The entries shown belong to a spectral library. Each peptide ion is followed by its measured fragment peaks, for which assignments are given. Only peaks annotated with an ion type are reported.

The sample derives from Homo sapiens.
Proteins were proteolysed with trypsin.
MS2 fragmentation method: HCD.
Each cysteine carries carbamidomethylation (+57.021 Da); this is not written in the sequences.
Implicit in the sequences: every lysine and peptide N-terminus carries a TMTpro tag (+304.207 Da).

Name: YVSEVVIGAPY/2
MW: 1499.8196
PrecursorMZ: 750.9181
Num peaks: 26
136.076 3 immonium Y
141.102 2 internal-AP-CO
169.097 3 internal-AP
171.113 3 internal-IG
182.081 3 y1
185.165 2 internal-VI-CO
213.159 2 internal-VI
270.181 2 internal-VIG
279.134 100 y2
305.216 9 tag ion
350.171 2 y3
440.285 5 a1
468.279 16 b1
539.352 2 a2
567.347 15 b2
636.369 6 b3-H2O
654.379 9 b3
755.426 5 a4
765.410 6 b4-H2O
783.421 71 b4
854.495 8 a5
864.482 2 b5-H2O
882.490 65 b5
981.558 33 b6
1094.643 5 b7
1151.661 6 b8
ID confidence: secure, 99%